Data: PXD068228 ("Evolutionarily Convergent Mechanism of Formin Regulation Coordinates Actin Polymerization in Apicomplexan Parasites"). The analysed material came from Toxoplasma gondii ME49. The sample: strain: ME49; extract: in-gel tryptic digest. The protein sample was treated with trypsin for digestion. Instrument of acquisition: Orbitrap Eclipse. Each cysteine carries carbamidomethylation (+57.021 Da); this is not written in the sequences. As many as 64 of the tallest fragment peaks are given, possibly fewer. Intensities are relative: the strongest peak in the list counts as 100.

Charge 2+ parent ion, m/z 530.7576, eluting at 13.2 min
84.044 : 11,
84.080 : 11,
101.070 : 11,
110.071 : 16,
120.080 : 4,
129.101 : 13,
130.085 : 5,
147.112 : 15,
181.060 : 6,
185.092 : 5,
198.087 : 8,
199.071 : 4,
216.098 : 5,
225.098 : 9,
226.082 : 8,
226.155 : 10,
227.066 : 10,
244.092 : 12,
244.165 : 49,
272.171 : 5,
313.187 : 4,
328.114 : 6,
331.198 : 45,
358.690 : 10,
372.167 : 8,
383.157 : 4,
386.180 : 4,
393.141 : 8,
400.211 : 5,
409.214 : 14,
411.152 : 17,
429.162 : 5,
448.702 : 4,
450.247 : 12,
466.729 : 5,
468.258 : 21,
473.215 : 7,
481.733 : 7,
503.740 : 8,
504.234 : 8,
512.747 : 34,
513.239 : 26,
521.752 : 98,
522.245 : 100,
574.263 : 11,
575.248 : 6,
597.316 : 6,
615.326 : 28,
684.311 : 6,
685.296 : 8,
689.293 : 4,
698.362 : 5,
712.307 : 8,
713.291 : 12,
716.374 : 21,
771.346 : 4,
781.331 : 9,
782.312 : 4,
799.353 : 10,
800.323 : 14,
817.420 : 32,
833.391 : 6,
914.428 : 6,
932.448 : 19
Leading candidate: QDTTFHSPK
Confidence: 99%
Error: +2.0 ppm
Matched intensity: 77%
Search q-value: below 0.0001
Protein: Rhoptry metalloprotease toxolysin TLN1 (TLN1, S8G9G0)
Protein positions: 610-618
Species: Toxoplasma gondii
Peak identities: 84.044 [imm(Q-NH3)] | 84.080 [imm(K-NH3)] | 101.070 [a1] | 110.071 [imm(H)] | 120.080 [imm(F)] | 129.101 [y1-H2O] | 130.085 [y1-NH3] | 147.112 [y1] | 185.092 [internal-SP] | 216.098 [a2] | 225.098 [internal-HS] | 226.082 [b2-H2O] | 226.155 [y2-H2O] | 227.066 [b2-NH3] | 244.092 [b2] | 244.165 [y2] | 313.187 [y3-H2O] | 328.114 [b3-NH3] | 331.198 [y3] | 358.690 [y6 2+] | 372.167 [internal-FHS] | 386.180 [internal-TFH] | 400.211 [y7-H2O 2+] | 409.214 [y7 2+] | 429.162 [b4-NH3] | 448.702 [b8-H2O 2+] | 450.247 [y4-H2O] | 466.729 [y8 2+] | 468.258 [y4] | 473.215 [internal-TFHS] | 521.752 [parent-H2O 2+] | 522.245 [parent-NH3 2+] | 575.248 [b5-H2O] | 597.316 [y5-H2O] | 615.326 [y5] | 698.362 [y6-H2O] | 712.307 [b6-H2O] | 713.291 [b6-NH3] | 716.374 [y6] | 800.323 [b7-NH3] | 817.420 [y7] | 932.448 [y8]